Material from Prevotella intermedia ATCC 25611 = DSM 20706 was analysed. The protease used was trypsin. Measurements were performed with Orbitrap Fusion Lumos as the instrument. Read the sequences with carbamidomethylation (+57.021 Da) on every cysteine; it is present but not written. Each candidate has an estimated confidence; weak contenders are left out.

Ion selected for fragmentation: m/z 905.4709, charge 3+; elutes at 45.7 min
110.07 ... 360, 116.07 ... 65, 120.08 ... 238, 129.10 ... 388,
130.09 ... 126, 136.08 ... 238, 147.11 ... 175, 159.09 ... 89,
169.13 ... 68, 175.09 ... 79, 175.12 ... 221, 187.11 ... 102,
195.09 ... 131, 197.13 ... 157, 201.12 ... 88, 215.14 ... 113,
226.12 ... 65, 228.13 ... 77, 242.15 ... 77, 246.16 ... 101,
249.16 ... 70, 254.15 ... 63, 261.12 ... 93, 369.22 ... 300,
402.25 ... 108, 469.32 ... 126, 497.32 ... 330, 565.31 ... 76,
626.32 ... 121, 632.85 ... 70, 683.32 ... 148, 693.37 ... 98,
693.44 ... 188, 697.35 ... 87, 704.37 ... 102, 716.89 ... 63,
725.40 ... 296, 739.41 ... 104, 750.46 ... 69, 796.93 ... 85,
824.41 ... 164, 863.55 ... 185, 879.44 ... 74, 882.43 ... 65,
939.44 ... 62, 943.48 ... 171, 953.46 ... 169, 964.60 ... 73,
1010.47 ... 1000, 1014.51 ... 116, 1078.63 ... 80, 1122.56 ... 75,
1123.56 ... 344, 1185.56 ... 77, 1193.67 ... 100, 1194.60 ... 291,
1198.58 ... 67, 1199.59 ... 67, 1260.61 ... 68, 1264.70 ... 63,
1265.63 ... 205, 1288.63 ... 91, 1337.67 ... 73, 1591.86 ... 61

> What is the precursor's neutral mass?
By the relation M = (m/z − 1.00728) × 3, M is 2713.391 Da.

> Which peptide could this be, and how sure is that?
RLNIPVGLTNDANAAAIGEMQYGVAR [0.99]

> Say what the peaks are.
| m/z | ion |
|---|---|
| 136.08 | Imm-Y |
| 169.13 | internal PV-CO |
| 175.12 | y1 |
| 197.13 | internal PV |
| 215.14 | internal LT |
| 228.13 | internal LN |
| 242.15 | internal AIG |
| 246.16 | y2 |
| 249.16 | b4^2 |
| 254.15 | internal PVG |
| 402.25 | y4 |
| 469.32 | a4 |
| 497.32 | b4 |
| 565.31 | y5 |
| 632.85 | b12^2 |
| 693.37 | y6 |
| 693.44 | b6 |
| 716.89 | b14-NH3^2 |
| 725.40 | b14^2 |
| 750.46 | b7 |
| 824.41 | y7 |
| 863.55 | b8 |
| 953.46 | y8 |
| 964.60 | b9 |
| 1010.47 | y9 |
| 1078.63 | b10 |
| 1123.56 | y10 |
| 1193.67 | b11 |
| 1194.60 | y11 |
| 1264.70 | b12 |
| 1265.63 | y12 |
| 1591.86 | b16 |

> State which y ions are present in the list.
y1, y2, y4, y5, y6, y7, y8, y9, y10, y11 and y12.

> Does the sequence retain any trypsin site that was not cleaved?
The chain stayed uncut after R1, which makes 1.

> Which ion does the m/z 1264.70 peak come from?
The peak at m/z 1264.70 is assigned to b12, which represents the first 12 residues (RLNIPVGLTNDA), charge 1+.

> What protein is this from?
Glucokinase (CTM62_00210, A0A2D3L8G6), residues 109 to 134.